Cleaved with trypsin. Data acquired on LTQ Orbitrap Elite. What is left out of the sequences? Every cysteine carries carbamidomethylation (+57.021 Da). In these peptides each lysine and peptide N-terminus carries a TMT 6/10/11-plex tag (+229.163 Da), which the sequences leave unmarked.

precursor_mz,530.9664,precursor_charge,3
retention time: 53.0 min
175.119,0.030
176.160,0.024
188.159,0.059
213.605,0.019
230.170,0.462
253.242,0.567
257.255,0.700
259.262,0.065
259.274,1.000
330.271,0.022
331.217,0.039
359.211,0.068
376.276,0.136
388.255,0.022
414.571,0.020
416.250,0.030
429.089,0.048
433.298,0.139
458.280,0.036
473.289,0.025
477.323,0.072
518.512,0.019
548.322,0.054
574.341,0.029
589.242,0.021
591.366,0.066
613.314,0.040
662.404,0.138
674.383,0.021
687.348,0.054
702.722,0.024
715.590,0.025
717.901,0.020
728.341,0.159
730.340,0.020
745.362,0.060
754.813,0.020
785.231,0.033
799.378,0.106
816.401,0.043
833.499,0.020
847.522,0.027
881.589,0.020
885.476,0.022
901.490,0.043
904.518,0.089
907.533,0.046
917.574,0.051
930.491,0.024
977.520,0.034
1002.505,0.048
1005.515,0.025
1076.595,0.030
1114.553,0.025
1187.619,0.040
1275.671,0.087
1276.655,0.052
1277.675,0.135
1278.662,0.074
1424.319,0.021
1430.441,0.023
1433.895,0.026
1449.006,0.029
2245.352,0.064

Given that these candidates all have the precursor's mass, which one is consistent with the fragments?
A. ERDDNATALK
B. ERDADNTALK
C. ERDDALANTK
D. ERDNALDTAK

The answer is C. How many b and y ions match? 4 for A, 5 for B, 10 for C and 4 for D.

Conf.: 0.99
Fragment ions: 230.17 tag ion | 728.34 b4-NH3 | 662.40 y4 | 376.28 y1 | 799.38 b5-NH3 | 477.32 y2 | 359.21 b1 | 591.37 y3 | 745.36 b4 | 816.40 b5 | 613.31 b3-NH3 | 331.22 a1 | 1076.60 y8 | 574.34 y3-NH3 | 1114.55 b8 | 388.26 y5(2+)